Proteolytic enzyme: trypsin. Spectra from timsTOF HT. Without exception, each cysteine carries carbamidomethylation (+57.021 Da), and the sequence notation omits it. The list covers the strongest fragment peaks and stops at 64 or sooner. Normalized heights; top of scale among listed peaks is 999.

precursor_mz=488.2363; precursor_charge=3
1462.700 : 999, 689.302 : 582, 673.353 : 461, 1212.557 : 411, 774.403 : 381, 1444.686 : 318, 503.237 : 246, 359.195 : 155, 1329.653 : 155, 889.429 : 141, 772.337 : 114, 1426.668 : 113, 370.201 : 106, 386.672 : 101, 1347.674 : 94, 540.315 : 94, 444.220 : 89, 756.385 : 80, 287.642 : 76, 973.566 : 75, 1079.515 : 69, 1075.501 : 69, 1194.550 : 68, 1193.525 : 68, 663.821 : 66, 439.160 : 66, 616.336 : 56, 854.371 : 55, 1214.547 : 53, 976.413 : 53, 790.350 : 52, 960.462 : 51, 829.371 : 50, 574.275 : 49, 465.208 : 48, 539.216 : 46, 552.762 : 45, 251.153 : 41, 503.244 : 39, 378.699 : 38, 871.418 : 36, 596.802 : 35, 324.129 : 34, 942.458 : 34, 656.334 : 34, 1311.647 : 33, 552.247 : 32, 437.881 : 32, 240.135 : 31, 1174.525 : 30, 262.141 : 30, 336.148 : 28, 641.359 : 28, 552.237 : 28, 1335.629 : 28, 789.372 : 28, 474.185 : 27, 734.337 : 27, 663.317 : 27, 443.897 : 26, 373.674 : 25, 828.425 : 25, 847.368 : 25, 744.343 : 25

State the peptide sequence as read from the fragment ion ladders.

The neutral mass of the precursor (m/z 488.2363, 3+) is 1461.687 Da.

y ions in order from the C-terminus, measured from water plus a proton (19.018):
y2 262.141: +243.123 = a gap consistent with D + K, or R + S
y3 359.195: +97.054 = P
y5 616.336: +257.141 = a gap consistent with E + K, or R + T
y6 673.353: +57.017 = G
y7 774.403: +101.050 = T
y8 889.429: +115.026 = D
y9 960.462: +71.033 = A
y10 1075.501: +115.039 = D
y11 1212.557: +137.056 = H
Spacing between the final y ion and MH+: 250.14 = a gap consistent with H + L/I

b ladder (N-terminus first), start = proton (1.007):
b2 251.153: +250.146 = a gap consistent with H + L/I
b4 503.237: +252.084 = a gap consistent with D + H
b5 574.275: +71.038 = A
b6 689.302: +115.027 = D
b7 790.350: +101.048 = T
b8 847.368: +57.018 = G
b9 976.413: +129.045 = E
b(n) 1329.653: +353.240 = an unread stretch
Spacing between the final b ion and MH+ minus water: 115.03 = D

Joining the ladders at b 976.413 and y 359.195: 128.09 = K
Joining the ladders at b 1329.653 and y 262.141: 128.09 = K

Combined: [gap 250.146]HDADTGEKPKD. These steps give only the mass of each gap.

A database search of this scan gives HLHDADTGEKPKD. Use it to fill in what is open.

HL accounts for the 250.146 gap (calc. 250.143).
The whole peptide comes to 1461.685 Da, against 1461.687 measured.

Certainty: 99%
Identified fragments:
262.141 → y2+
359.195 → y3+
616.336 → y5+
673.353 → y6+
774.403 → y7+
889.429 → y8+
960.462 → y9+
1075.501 → y10+
1212.557 → y11+
663.317 → y12++
251.153 → b2+
503.237 → b4+
574.275 → b5+
287.642 → b5++
689.302 → b6+
790.350 → b7+
847.368 → b8+
976.413 → b9+
552.762 → b10++
1329.653 → b12+
656.334 → y6-NH3+
756.385 → y7-H2O+
378.699 → y7-H2O++
871.418 → y8-H2O+
942.458 → y9-H2O+
1194.550 → y11-H2O+
370.201 → b3-H2O+
336.148 → b6-H2O++
772.337 → b7-H2O+
386.672 → b7-H2O++
829.371 → b8-H2O+
1311.647 → b12-H2O+
1462.700 → parent+
324.129 → internal HDA
439.160 → internal HDAD